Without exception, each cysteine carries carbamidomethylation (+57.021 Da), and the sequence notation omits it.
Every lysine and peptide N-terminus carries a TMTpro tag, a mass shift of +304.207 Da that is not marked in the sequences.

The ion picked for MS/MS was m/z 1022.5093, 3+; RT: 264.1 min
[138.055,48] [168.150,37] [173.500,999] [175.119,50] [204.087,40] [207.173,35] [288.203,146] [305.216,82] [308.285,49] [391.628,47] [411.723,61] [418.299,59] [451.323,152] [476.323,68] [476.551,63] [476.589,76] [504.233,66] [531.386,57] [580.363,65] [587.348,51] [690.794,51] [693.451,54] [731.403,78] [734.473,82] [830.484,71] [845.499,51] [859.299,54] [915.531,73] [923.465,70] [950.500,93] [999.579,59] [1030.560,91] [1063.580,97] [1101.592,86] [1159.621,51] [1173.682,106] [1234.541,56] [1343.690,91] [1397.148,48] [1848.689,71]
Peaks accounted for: y(1) 175.12; y(2) 288.20; tag ion 305.22; b(1) 418.30; y(6) 731.40; y(8) 915.53; b(6) 950.50; b(7)-CH4SO 999.58; y(9) 1030.56; b(7) 1063.58; y(10) 1101.59; y(12) 1343.69
ID: LQM[Oxidation]EAGLCEEQLNQADALLQSDIR (fairly high)
PTMs: oxidation on M3
Calculated mass: 3064.5130 Da
Mass error: -2.3 ppm
Cleavages seen: 10 of 23
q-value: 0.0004
From protein: Plectin (Plec, Q9QXS1)
Protein's organism: Mus musculus
Measured neutral mass: 3064.506 Da
Stretches of unproven order: Q2-G6, C8-L12, N13-Q14, A17-L18, L19-D22

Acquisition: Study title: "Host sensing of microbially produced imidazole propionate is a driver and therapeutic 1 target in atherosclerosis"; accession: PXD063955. The material is from Mus musculus. Proteins were digested with trypsin. Tandem mass spectra were obtained on Orbitrap Fusion by means of HCD fragmentation.